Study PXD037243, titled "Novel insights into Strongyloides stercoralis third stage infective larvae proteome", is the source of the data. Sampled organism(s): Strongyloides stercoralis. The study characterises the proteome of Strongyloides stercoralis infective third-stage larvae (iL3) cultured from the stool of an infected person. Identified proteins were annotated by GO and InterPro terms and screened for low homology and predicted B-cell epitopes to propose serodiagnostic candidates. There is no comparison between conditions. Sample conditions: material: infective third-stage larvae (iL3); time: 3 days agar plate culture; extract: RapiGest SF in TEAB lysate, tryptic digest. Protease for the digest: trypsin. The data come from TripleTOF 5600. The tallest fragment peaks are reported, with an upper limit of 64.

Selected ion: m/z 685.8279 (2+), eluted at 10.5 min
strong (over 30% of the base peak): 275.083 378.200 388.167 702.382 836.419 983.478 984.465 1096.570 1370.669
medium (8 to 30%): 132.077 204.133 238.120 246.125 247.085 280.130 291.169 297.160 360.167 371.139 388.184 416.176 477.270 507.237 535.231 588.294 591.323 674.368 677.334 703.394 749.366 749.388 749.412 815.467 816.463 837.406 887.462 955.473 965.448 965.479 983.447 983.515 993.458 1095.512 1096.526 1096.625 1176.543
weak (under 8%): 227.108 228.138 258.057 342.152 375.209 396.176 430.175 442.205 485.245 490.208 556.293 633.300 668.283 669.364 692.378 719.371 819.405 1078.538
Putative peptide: NC[+57.0215]LFSGTNVSSGK
Estimated confidence: confident
Also possible: none
Molecular formula: C56H91N17O21S
Calculated monoisotopic mass: 1369.6296 Da
Precursor mass error: +8.5 ppm
Intensity explained: 51%
Cleavages seen: 9 of 12
Protein's organism: Strongyloides stercoralis
Observed mass: 1369.641 Da
Annotated peaks: y2 204.133; a2 247.085; b2-NH3 258.057; b2 275.083; y3 291.169; a3 360.167; b3-NH3 371.139; y4 378.200; b3 388.167; internal-NVSS 388.184; y5 477.270; b4 535.231; y6 591.323; y8 749.388; y9 836.419; y10-H2O 965.479; y10 983.478; b9 993.458; y11 1096.570